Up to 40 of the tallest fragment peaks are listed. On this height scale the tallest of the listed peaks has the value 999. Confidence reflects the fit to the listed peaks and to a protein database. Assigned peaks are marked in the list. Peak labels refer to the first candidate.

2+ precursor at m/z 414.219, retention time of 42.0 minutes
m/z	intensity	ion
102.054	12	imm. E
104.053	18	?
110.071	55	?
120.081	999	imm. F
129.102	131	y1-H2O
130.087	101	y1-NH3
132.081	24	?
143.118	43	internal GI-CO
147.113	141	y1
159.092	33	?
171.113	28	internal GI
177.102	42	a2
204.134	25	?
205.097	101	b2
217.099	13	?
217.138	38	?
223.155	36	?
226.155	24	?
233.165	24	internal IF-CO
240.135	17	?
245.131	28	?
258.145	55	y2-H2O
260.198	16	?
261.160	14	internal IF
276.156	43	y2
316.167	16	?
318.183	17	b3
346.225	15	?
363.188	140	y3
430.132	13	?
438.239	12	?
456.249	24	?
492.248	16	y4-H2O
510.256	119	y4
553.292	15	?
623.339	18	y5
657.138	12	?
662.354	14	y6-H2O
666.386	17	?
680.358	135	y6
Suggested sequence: FGIFSEK [firm, 99%]
PTMs: none
Formula: C40H58N8O11
Calculated monoisotopic mass: 826.4225 Da
Matched intensity: 83%
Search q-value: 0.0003
Order not fixed by the main ion series: none

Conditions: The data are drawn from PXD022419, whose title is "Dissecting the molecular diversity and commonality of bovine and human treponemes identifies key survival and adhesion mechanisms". Experimental condition: organism: Treponema pedis; material: cell pellet. Digestion of the proteins employed trypsin. The peptides were measured on Q Exactive.